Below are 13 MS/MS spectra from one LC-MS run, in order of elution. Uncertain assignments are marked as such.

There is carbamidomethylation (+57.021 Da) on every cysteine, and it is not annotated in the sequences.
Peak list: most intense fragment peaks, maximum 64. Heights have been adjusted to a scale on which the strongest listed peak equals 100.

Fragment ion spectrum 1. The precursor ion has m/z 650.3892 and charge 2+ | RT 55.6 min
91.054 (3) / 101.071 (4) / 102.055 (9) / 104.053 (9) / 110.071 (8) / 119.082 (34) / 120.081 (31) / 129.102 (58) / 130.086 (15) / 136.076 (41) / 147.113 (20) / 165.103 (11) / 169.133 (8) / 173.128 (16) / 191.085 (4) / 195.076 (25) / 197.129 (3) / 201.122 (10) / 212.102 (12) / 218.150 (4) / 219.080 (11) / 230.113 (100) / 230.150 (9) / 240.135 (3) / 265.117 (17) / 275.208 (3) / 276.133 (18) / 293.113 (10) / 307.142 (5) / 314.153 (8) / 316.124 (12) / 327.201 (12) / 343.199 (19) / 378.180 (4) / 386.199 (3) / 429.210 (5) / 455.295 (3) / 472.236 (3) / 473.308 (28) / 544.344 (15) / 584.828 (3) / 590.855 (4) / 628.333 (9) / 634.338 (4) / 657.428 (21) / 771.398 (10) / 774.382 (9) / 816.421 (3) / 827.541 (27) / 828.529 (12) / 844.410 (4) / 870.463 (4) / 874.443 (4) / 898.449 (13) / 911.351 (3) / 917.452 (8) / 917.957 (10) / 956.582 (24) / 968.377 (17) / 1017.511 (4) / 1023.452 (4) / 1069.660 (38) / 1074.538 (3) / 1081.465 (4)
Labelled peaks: 230.113 b2 | 129.102 y1-H2O | 1069.660 y10 | 473.308 y4 | 827.541 y8 | 956.582 y9 | 657.428 y6 | 147.113 y1 | 343.199 b3 | 130.086 y1-NH3 | 544.344 y5 | 212.102 b2-H2O | 327.201 int. PTK | 102.055 imm(E) | 101.071 imm(Q) | 590.855 y11-NH3++ | 275.208 y2 | 472.236 b4 | 455.295 y4-H2O
Peptide call: TQLEGIIAPTKK isolated at M+1 [0.99]
Modifications: none

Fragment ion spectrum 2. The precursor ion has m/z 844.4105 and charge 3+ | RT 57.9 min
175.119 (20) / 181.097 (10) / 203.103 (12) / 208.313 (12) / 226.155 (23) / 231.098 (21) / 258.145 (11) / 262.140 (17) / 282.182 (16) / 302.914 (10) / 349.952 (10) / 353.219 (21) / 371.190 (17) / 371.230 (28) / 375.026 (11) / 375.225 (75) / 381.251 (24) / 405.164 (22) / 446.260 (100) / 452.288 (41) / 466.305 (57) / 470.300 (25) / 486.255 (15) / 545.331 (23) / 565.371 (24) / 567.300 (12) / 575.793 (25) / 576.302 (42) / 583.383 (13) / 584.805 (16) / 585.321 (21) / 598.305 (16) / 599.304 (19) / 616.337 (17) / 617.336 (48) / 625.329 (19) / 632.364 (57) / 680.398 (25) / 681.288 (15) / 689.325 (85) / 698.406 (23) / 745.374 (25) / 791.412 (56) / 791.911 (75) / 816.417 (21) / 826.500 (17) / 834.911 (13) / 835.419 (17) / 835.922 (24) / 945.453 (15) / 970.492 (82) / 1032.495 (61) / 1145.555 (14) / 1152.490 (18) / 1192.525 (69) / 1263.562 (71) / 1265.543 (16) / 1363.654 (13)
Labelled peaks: 970.492 b9 | 1263.562 y11 | 1192.525 y10 | 1032.495 y9 | 575.793 b11-H2O++ | 745.374 y6 | 231.098 b2 | 816.417 y7 | 175.119 y1 | 625.329 b12-H2O++ | 599.304 y5 iso1 | 598.305 y5 | 584.805 b11++ | 945.453 y8 | 203.103 a2
Peptide call: TETIRPASNPTVACSEAFNTAHR isolated at M+1 [0.99]
Modifications: only the fixed ones

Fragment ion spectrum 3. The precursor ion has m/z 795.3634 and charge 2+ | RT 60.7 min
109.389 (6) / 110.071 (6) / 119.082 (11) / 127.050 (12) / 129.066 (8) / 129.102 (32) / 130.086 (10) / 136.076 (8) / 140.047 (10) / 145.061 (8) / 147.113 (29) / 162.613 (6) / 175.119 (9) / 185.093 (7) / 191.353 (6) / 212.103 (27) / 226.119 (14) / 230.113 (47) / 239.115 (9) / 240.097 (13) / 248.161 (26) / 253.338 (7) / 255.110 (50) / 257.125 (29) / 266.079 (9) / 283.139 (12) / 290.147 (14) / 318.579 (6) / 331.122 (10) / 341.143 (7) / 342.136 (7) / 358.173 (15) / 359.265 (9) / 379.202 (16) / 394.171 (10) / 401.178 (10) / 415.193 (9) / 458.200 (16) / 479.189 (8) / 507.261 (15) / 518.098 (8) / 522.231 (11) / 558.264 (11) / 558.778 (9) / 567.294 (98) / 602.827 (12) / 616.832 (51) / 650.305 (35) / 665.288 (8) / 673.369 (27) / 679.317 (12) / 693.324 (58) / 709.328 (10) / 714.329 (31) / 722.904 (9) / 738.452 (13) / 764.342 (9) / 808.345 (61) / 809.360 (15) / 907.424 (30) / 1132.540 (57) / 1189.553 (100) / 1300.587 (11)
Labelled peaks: 1189.553 y11 | 808.345 y7 | 693.324 y6 | 1132.540 y10 | 255.110 b2-H2O | 650.305 y12-H2O++ | 129.102 y1-H2O | 714.329 y13-H2O++ | 907.424 y8 | 257.125 int. QQ | 147.113 y1 | 248.161 y2 | 379.202 y3 | 458.200 b4 | 507.261 y4 | 226.119 int. PQ | 283.139 int. QGP | 1300.587 y12-NH3 | 130.086 y1-NH3 | 401.178 b3 | 145.061 b1
Peptide call: [Carbamyl]-TQQGPQVDGEQMTK [0.90]
Modifications: carbamylation on the N-terminus
Mass error: -1.8 ppm

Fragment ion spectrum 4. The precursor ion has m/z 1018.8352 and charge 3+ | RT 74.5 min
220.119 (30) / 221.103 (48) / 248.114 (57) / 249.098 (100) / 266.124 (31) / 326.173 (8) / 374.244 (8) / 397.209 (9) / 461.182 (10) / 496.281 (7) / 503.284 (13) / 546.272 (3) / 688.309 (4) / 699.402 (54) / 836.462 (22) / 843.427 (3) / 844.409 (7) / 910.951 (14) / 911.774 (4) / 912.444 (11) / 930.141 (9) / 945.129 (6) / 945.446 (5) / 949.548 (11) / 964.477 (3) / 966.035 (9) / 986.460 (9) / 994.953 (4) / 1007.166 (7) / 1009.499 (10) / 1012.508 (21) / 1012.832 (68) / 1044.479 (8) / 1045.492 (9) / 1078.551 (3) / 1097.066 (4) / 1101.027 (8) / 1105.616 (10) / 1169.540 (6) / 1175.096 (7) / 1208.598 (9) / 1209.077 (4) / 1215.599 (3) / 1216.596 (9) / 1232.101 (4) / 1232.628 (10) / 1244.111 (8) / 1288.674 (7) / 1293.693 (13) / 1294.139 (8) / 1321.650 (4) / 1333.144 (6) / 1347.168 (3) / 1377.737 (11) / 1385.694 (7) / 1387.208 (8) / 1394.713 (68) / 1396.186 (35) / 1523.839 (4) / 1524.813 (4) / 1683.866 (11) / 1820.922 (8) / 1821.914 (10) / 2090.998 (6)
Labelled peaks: 249.098 b2-NH3 | 1012.832 p-NH3+++ | 1394.713 y26++ | 248.114 b2-H2O | 699.402 y7 | 266.124 b2 | 836.462 y8 | 1012.508 p-H2O+++ | 910.951 y17++ | 1293.693 y13 | 503.284 y5 | 1683.866 y16 | 949.548 y9 | 1377.737 y14-NH3 | 461.182 b4-NH3 | 1105.616 y11 | 1821.914 y17 iso1 | 1216.596 b11-NH3 | 397.209 int. PVEA | 1044.479 b19-NH3++ | 1820.922 y17 | 1101.027 b20-NH3++ | 326.173 int. PDL | 374.244 y4 | 844.409 b8-NH3 | 1385.694 y26-H2O++ | 1288.674 y24++ | 496.281 int. PVEAV | 1175.096 y22++ | 1169.540 b21-NH3++ | 1232.101 y23++ | 688.309 b6-NH3 | 843.427 b8-H2O | 1215.599 b11-H2O
Peptide call: QHPDLNGVCIVHCETSTGVIHPVEAVGK isolated at M+1 [0.90]
Modifications: only the fixed ones

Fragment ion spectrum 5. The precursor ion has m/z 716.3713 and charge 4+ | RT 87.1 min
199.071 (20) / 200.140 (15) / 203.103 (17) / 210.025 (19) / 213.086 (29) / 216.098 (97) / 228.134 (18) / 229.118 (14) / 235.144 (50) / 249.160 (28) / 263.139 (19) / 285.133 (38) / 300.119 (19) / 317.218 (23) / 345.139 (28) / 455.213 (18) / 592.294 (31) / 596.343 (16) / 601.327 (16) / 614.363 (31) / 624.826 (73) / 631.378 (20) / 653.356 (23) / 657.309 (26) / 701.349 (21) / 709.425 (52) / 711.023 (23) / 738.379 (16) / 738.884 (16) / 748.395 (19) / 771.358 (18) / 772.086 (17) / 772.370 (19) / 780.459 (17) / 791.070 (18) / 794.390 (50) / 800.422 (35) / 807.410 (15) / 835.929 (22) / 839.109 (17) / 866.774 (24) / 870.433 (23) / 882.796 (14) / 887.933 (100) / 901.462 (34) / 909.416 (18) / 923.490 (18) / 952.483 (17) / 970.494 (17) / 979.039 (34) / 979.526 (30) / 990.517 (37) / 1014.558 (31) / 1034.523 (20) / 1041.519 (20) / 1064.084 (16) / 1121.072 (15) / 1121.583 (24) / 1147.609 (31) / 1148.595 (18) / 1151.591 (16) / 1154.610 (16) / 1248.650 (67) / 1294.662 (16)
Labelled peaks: 216.098 b2 | 624.826 y11++ | 1248.650 y11 | 979.039 y18++ | 1014.558 y19++ | 345.139 b3 | 1121.583 y21++ | 317.218 y3 | 199.071 b2-NH3 | 631.378 y6 | 455.213 int. PDLE | 923.490 y8 | 1148.595 y22-NH3++ | 839.109 y24+++ | 596.343 int. PIKGEA | 1151.591 y10 | 1064.084 y20++ | 200.140 y2-H2O
Peptide call: SQETTADVAPIKGEALPDLEYAKDVAK isolated at M+3 [0.90]
Modifications: none

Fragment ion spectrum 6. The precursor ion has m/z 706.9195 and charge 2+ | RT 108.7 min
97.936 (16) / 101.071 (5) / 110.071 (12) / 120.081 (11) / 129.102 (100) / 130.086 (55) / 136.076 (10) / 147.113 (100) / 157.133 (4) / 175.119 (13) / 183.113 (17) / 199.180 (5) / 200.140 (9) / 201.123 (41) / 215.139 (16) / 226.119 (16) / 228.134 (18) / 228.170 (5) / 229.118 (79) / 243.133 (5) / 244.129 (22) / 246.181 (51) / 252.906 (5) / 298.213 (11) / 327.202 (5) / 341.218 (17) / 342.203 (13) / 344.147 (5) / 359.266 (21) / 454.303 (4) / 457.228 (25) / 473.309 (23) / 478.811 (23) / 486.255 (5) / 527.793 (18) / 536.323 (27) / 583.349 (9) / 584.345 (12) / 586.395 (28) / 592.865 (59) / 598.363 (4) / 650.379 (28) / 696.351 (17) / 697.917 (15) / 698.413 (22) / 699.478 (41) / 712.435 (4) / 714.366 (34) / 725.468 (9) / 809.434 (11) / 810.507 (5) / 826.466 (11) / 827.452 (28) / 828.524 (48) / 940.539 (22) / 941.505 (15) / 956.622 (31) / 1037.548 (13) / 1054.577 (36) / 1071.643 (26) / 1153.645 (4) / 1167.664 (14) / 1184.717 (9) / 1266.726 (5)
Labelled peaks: 147.113 y1 | 129.102 y1-H2O | 229.118 b2 | 592.865 y10++ | 130.086 y1-NH3 | 246.181 y2 | 828.524 y7 | 201.123 a2 | 699.478 y6 | 1054.577 b9 | 714.366 b6 | 956.622 y8 | 650.379 y11++ | 827.452 b7 | 586.395 y5 | 536.323 y9++ | 1071.643 y9 | 457.228 b4 | 478.811 y8++ | 473.309 y4 | 940.539 b8 | 244.129 int. DK | 698.413 p-NH3++ | 359.266 y3 | 228.134 int. IN | 527.793 b9++ | 341.218 int. IIN | 696.351 b6-H2O | 215.139 int. EI-CO | 697.917 p-H2O++ | 1167.664 b10 | 342.203 b3 | 1037.548 b9-NH3 | 809.434 b7-H2O | 200.140 int. IN-CO | 1184.717 y10 | 1266.726 b11 | 486.255 int. LDKE | 243.133 int. EI | 228.170 y2-H2O | 810.507 y7-H2O | 344.147 int. DLD | 327.202 int. NLV | 454.303 int. IINL
Peptide call: LDLDKEIINLVK [0.75]

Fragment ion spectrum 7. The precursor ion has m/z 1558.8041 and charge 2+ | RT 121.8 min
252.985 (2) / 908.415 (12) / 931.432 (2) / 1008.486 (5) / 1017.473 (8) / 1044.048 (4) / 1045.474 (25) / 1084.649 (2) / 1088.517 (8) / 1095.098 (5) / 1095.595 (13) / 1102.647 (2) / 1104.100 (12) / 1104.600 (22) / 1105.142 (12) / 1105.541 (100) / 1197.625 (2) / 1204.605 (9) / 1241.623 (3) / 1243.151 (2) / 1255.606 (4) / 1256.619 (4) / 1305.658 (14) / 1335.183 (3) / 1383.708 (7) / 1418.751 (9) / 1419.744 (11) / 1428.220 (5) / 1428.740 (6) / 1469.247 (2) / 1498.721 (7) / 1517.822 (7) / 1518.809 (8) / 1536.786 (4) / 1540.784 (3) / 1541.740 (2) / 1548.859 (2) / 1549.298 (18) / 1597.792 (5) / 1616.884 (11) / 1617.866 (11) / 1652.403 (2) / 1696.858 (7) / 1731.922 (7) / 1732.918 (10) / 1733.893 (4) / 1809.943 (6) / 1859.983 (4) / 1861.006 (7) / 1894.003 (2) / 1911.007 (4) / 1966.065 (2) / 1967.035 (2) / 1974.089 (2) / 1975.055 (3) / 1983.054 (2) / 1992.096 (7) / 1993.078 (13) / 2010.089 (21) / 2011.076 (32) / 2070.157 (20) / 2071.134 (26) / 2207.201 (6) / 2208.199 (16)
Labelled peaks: 1105.541 y9 | 2011.076 b18 iso1 | 1045.474 b9 | 1104.600 y19++ iso1 | 2010.089 b18 | 2070.157 y18 | 1549.298 p-NH3++ | 2208.199 y19 iso1 | 1305.658 y11 | 1993.078 b18-NH3 | 1095.595 y19-NH3++ | 1104.100 y19++ | 908.415 b8 | 1419.744 y12 iso1 | 1616.884 y14 | 1732.918 y15 iso1 | 1204.605 y10 | 1418.751 y12 | 1017.473 a9 | 1088.517 y9-NH3 | 1498.721 b13 | 1992.096 b18-H2O | 1731.922 y15 | 1517.822 y13 | 1383.708 b12 | 1696.858 b15 | 2207.201 y19 | 1809.943 b16 | 1008.486 y8 | 1095.098 y19-H2O++ | 1597.792 b14 | 1256.619 b11 iso1 | 1859.983 y16 | 1255.606 b11 | 1911.007 b17 | 1894.003 b17-NH3
Peptide call: FIGEQFADHPIKDVVLTVPPFFNQAER isolated at M+2 [0.90]
Modifications: none

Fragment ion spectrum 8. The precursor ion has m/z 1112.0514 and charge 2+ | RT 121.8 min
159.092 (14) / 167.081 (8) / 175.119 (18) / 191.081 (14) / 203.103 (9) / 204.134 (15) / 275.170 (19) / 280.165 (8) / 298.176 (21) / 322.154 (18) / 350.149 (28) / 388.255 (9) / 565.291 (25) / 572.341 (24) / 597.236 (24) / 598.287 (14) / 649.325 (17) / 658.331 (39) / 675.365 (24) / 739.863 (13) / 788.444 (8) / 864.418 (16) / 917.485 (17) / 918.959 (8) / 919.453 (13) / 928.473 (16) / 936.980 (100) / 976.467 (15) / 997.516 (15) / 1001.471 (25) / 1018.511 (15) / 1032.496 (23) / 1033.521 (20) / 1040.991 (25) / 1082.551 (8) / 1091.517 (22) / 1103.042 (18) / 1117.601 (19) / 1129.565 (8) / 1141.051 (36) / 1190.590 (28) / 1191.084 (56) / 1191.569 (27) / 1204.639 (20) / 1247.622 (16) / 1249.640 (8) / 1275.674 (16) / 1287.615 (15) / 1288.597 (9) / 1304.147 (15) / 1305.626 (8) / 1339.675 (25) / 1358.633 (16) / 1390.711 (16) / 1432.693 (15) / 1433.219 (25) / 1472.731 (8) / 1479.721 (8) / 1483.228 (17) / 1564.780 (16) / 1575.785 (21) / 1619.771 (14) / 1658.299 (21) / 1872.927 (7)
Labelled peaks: 936.980 y19++ | 658.331 y7-NH3 | 350.149 b2 | 675.365 y7 | 298.176 int. PSL | 1575.785 y16 | 1204.639 y12 | 275.170 y3 | 1117.601 y11 | 322.154 a2 | 1103.042 p-NH3++ | 917.485 y9 | 1275.674 y13 | 1390.711 y14 | 928.473 y19-NH3++ | 204.134 y2 | 1287.615 b12-H2O | 159.092 imm(W) | 388.255 y4 | 1288.597 b12-NH3 | 788.444 y8 | 280.165 int. PSL-H2O | 1872.927 y19
Peptide call: YWPSLGQDASTVEITADLAGK isolated at M+1 [0.99]
Modifications: none

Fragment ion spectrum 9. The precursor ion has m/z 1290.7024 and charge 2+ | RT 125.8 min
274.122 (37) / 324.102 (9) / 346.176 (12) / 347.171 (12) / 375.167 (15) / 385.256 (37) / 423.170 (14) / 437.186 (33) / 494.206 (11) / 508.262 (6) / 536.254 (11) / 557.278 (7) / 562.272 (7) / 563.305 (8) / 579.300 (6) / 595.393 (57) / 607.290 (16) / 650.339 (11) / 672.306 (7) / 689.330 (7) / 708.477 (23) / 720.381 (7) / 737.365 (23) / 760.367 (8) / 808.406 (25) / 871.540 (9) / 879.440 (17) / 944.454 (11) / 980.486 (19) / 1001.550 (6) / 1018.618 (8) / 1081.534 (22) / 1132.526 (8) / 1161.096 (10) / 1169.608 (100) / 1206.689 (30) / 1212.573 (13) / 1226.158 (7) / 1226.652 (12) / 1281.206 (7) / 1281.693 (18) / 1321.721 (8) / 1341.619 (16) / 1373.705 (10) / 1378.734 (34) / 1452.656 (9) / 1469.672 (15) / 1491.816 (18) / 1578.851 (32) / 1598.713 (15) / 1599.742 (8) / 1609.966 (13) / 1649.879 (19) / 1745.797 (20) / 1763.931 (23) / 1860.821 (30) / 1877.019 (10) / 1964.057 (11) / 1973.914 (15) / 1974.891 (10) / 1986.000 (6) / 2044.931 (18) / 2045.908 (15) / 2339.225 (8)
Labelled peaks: 1169.608 y22++ | 595.393 y5 | 385.256 y3 | 1378.734 y12 | 1578.851 y14 | 1206.689 y10 | 1763.931 y16 | 708.477 y6 | 1649.879 y15 | 1281.693 p-NH3++ | 1491.816 y13 | 375.167 int. PGGY | 1226.652 y23++ iso1 | 1964.057 y18 | 1373.705 b14 | 1161.096 y22-NH3++ | 1877.019 y17 | 871.540 y7 | 1321.721 y11 | 1018.618 y8 | 1226.158 y23++ | 1001.550 b10
Peptide call: KLPGGYSLNASLGDSTFYLPIPLR isolated at M+1 [0.99]
Modifications: none

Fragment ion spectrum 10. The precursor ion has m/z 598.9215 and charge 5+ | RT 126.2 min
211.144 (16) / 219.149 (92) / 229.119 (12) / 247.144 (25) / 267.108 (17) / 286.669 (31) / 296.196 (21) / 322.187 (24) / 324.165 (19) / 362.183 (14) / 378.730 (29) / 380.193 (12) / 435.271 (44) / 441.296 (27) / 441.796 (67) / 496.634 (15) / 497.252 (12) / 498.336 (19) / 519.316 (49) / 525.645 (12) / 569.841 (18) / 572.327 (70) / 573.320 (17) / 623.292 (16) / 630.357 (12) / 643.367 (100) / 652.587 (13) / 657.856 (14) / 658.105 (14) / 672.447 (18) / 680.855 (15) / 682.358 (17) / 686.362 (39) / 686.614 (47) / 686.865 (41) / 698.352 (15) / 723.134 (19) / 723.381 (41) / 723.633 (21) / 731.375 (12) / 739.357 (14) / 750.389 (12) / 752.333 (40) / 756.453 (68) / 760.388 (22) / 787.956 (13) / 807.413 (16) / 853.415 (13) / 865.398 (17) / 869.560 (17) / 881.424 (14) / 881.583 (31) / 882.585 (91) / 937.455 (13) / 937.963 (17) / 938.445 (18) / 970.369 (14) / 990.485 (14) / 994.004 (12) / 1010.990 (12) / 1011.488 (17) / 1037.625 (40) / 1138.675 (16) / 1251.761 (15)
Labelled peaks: 643.367 y5 | 219.149 a2 | 572.327 y4 | 756.453 y6 | 519.316 y9++ | 435.271 y3 | 1037.625 y9 | 286.669 y4++ | 378.730 y6++ | 247.144 b2 | 322.187 y5++ | 324.165 int. VSH | 569.841 y10++ | 938.445 b8 | 1138.675 y10 | 1251.761 y11 | 496.634 y13+++ | 787.956 y14++ | 525.645 y14+++
Peptide call: VFDGNKNYYDVVSHVITPAIIAHFIR isolated at M+2 [0.90]
Modifications: none

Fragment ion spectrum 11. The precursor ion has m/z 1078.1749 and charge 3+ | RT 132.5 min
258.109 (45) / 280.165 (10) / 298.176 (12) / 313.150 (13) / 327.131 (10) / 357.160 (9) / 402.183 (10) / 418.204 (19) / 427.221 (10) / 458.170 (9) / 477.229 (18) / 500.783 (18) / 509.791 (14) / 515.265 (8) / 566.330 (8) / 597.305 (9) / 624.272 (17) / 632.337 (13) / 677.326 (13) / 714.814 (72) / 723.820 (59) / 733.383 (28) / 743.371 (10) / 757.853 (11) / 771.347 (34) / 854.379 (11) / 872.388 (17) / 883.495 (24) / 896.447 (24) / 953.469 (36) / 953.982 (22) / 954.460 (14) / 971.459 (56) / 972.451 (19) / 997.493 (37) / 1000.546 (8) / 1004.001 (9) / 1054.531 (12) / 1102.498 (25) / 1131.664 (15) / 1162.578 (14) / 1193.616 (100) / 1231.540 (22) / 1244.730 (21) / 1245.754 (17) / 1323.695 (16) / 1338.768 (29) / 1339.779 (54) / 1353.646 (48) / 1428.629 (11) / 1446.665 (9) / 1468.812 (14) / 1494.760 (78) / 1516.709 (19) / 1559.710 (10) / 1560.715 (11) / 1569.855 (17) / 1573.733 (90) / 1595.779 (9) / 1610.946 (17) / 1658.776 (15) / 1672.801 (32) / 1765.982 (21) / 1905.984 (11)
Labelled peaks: no assignments
Peptide call: unassigned

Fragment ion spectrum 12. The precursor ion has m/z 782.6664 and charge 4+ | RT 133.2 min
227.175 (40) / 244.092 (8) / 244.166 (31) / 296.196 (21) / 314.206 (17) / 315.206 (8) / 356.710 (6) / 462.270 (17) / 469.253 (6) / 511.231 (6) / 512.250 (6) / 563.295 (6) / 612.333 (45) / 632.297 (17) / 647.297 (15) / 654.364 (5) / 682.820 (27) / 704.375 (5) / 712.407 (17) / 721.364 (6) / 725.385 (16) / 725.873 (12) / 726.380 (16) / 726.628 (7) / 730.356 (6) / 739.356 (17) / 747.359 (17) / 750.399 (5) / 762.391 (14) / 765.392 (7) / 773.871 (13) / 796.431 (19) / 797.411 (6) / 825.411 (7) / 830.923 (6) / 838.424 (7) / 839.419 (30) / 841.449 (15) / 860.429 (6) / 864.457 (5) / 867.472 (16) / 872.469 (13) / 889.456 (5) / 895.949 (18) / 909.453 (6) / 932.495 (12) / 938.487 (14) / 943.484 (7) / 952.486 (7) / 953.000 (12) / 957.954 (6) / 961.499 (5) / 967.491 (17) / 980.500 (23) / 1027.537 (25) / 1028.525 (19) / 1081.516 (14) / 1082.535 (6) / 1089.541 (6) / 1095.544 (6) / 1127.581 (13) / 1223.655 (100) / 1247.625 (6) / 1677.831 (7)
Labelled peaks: 1223.655 y10 | 612.333 y10++ | 227.175 b2 | 244.166 y2 | 1027.537 y8 | 296.196 b3-H2O | 895.949 b16++ | 314.206 b3 | 462.270 y4 | 712.407 y6 | 967.491 y25+++ | 841.449 y7 | 762.391 int. PVWEHI | 938.487 y16++ | 725.873 y25++++ | 315.206 y3 | 943.484 b17-H2O++ | 952.486 b17++ | 860.429 b15++ | 356.710 y6++ | 469.253 int. HIFA | 512.250 int. PVWE
Peptide call: LLSLTELCHAITHTEAIPVWEHIFAPK isolated at M+1 [0.90]
Modifications: only the fixed ones

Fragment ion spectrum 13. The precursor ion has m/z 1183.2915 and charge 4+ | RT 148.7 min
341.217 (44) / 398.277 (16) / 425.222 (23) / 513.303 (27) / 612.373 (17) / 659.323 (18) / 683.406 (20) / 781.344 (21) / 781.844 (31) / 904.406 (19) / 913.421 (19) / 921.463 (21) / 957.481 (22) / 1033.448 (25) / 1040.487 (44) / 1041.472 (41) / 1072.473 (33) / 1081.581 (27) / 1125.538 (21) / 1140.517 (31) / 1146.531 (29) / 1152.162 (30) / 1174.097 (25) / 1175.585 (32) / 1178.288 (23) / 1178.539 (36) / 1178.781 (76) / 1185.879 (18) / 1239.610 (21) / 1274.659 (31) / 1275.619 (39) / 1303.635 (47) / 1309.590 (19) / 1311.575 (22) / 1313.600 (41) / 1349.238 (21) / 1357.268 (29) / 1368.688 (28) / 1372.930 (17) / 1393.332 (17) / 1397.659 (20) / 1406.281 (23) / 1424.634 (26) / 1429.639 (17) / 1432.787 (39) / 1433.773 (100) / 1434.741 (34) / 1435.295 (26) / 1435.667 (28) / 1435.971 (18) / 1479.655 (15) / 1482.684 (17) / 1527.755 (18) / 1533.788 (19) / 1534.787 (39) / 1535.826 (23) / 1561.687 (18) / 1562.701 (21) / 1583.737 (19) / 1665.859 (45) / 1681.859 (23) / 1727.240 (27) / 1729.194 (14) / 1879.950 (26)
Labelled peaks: 1178.781 p-NH3++++ iso2 | 1178.539 p-NH3++++ iso1 | 1175.585 b11 | 781.844 y12++ iso1 | 1274.659 b12 | 1146.531 y9 | 513.303 b5 | 1727.240 y27++ | 1424.634 y11 | 1033.448 y8 | 425.222 y3 | 1178.288 p-NH3++++ | 957.481 b9 | 1562.701 y12 iso1 | 781.344 y12++ | 683.406 b7 | 1309.590 y10 | 904.406 y7 | 1583.737 b27++ | 1561.687 y12 | 659.323 y5 | 612.373 b6 | 398.277 b4
Peptide call: KGVLDVANCFAVPFDEDDRDQNVWFLDHDYLENMYAMFK isolated at M+3 [0.90]
Modifications: only the fixed ones

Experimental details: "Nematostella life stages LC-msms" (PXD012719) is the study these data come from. The material is from Nematostella vectensis. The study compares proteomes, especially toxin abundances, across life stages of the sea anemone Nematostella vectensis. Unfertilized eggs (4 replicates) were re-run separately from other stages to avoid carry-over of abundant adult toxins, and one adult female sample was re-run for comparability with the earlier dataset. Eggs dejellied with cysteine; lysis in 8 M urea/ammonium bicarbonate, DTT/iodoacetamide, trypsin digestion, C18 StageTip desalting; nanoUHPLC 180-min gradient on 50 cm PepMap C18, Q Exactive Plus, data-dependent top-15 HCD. Digested with trypsin. Precursors were fragmented using HCD.